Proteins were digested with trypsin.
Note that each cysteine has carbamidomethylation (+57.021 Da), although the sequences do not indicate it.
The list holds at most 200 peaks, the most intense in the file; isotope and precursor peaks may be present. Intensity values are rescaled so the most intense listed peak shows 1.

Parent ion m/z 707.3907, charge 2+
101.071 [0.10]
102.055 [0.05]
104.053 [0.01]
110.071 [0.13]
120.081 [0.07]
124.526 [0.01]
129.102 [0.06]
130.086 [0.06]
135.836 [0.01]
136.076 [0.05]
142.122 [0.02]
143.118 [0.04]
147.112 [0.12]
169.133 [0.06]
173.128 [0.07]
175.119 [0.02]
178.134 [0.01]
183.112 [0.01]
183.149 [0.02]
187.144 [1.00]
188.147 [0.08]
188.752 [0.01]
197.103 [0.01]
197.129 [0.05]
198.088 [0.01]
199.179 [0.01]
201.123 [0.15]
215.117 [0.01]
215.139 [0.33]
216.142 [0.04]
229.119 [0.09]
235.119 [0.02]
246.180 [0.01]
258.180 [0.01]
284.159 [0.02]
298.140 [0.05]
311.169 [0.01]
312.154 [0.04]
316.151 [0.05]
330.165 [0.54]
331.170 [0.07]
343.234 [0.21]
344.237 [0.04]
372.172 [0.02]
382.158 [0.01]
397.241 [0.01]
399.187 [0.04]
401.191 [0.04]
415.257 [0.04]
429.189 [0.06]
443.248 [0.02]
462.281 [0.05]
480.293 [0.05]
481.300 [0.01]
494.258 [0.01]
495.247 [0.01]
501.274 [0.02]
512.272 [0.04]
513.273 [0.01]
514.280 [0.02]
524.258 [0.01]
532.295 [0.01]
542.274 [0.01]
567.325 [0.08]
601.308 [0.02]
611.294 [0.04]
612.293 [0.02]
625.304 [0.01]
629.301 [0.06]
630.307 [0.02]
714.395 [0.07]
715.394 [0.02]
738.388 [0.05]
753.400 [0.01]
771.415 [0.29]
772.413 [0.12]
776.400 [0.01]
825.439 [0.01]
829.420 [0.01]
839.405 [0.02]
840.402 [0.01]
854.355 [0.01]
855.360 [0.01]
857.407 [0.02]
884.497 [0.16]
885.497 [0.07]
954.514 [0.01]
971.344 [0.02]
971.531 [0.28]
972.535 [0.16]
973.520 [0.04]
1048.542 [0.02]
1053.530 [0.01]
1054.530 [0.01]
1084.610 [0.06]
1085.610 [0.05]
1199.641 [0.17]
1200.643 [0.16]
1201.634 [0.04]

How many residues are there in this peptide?
Its length is 13 residues.

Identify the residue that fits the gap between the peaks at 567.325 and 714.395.
Taking the difference yields 147.070, in agreement with phenylalanine (F), residue mass 147.068.

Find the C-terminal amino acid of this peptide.
Lysine (K).

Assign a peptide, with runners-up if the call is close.
* TLDLSLGFSHPVK | very strong, 99%

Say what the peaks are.
immonium H = 110.07; immonium F = 120.08; y1-H2O = 129.10; y1-NH3 = 130.09; y1 = 147.11; LS-CO internal = 173.13; LS-H2O internal = 183.11; a2 = 187.14; a2 isotope = 188.15; b2-H2O = 197.13; LS internal = 201.12; b2 = 215.14; b2 isotope = 216.14; LD internal = 229.12; HP internal = 235.12; y2 = 246.18; DLS-H2O internal = 298.14; b3-H2O = 312.15; DLS internal = 316.15; b3 = 330.17; b3 isotope = 331.17; y3 = 343.23; y3 isotope = 344.24; FSH internal = 372.17; a4 = 415.26; GFSH internal = 429.19; b4 = 443.25; y4-H2O = 462.28; y4 = 480.29; y4 isotope = 481.30; b5-H2O = 512.27; b5-H2O isotope = 513.27; y5 = 567.33; y6 = 714.40; y6 isotope = 715.39; y7-H2O = 753.40; y7 = 771.42; y7 isotope = 772.41; y8 = 884.50; y8 isotope = 885.50; y9 = 971.53; y9 isotope = 972.54; b10-H2O = 1053.53; b10-H2O isotope = 1054.53; y10 = 1084.61; y10 isotope = 1085.61; y11 = 1199.64; y11 isotope = 1200.64; y11 2nd isotope = 1201.63